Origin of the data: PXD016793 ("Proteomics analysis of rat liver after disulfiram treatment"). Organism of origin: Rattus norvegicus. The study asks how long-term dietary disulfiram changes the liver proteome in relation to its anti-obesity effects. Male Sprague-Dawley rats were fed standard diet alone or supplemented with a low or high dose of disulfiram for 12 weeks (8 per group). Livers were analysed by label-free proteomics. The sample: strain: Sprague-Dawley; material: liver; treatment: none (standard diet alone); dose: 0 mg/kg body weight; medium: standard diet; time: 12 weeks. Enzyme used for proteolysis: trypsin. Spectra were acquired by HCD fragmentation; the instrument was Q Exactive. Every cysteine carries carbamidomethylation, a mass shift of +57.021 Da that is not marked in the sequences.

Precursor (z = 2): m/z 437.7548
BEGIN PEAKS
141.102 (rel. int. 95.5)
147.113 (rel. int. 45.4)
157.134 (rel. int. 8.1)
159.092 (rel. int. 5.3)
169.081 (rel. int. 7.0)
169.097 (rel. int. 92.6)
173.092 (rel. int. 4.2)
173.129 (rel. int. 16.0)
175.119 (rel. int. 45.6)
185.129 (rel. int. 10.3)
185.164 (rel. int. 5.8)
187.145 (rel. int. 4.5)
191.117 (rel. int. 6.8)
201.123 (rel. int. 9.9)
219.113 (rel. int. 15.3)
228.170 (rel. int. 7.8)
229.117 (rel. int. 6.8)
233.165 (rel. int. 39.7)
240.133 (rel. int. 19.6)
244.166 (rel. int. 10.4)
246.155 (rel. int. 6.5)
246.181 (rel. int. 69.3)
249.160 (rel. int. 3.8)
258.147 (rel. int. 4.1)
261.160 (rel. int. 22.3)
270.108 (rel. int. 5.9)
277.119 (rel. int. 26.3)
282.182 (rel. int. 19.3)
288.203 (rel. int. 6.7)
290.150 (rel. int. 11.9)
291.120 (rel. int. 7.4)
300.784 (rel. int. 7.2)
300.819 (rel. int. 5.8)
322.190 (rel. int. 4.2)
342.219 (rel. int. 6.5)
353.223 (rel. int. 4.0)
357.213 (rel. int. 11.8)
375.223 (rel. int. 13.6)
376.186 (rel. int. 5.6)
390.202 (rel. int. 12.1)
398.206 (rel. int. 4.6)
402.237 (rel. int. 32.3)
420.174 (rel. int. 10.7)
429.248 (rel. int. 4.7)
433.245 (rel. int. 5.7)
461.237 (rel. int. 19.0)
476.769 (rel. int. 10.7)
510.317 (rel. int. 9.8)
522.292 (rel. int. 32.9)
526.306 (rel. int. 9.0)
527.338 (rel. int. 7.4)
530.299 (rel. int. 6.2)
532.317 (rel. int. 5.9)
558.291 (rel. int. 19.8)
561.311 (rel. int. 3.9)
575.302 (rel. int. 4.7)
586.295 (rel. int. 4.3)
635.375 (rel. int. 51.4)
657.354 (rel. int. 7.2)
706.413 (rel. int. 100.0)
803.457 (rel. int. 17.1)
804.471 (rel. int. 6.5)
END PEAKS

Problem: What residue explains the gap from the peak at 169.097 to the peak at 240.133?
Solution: The difference is 71.036, which corresponds to alanine (A), residue mass 71.037.

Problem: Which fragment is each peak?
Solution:
147.113,y1
246.181,y2
375.223,y3
522.292,y4
635.375,y5
706.413,y6
803.457,y7
402.237,y7++
169.097,b2
240.133,b3
228.170,y2-H2O
357.213,y3-H2O
141.102,a2
157.134,internal AL-CO
185.129,internal AL
201.123,internal EV-CO
229.117,internal EV
233.165,internal LF-CO
261.160,internal LF
277.119,internal FE
282.182,internal PAL
376.186,internal FEV
390.202,internal LFE
429.248,internal PALF
461.237,internal ALFE
558.291,internal PALFE

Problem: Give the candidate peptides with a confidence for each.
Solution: APALFEVK
ID confidence: secure
Alternatives: none close

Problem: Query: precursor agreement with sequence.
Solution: Using the theoretical m/z of 437.7553, one obtains an error of -1.1 ppm.

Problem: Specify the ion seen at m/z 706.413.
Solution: The ion observed at m/z 706.413 is y6. It represents the last 6 residues (ALFEVK), charge 1+.

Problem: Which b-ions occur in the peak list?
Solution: b2 and b3.